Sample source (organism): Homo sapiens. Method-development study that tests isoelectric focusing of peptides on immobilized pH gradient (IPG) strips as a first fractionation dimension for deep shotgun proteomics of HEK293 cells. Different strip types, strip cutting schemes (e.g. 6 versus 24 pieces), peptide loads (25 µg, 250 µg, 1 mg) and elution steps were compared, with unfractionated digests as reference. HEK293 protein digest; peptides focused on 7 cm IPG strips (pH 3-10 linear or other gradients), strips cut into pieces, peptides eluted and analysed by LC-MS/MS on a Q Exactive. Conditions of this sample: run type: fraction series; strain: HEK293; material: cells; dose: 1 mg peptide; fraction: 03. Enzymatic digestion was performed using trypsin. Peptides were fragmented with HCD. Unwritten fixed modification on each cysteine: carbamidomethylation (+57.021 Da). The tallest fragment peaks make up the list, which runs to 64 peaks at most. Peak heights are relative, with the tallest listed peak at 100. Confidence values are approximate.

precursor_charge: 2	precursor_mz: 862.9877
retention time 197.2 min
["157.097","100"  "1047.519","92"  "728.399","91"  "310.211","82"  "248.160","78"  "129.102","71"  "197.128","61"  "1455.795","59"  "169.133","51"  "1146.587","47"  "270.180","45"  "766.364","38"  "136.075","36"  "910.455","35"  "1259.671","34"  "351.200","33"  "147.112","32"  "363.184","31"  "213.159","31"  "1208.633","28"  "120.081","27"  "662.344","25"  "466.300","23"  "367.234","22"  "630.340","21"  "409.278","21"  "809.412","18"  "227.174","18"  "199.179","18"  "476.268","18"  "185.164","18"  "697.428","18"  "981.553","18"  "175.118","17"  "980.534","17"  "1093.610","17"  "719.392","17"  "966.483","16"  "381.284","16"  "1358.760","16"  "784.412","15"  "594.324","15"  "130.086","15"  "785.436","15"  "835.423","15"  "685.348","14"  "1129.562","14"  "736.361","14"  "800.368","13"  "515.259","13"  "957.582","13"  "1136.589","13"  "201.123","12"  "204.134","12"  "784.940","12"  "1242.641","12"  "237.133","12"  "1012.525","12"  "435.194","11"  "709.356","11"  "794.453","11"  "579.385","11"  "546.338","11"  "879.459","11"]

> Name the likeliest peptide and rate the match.
  [Carbamyl]-LLPVLVHTFWIDTK, 0.99

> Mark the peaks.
{"immonium F": 120.081, "a1": 129.102, "y1-17": 130.086, "y1": 147.112, "b1": 157.097, "internal PV-28": 169.133, "internal VL-28": 185.164, "internal PV": 197.128, "internal VL": 213.159, "internal VH": 237.133, "y2": 248.160, "b2": 270.180, "internal LPV": 310.211, "y3": 363.184, "b3": 367.234, "internal PVLV": 409.278, "b4": 466.300, "y4": 476.268, "y8-18(2+)": 515.259, "internal PVLVH": 546.338, "b5": 579.385, "y10(2+)": 630.340, "y5": 662.344, "y12-18(2+)": 719.392, "y12(2+)": 728.399, "y13(2+)": 784.940, "y13(2+) iso1": 785.436, "y6": 809.412, "y7": 910.455, "y8": 1047.519, "y9-17": 1129.562, "y9": 1146.587, "y10-17": 1242.641, "y10": 1259.671, "y12": 1455.795}

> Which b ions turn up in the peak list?
b1, b2, b3, b4 and b5.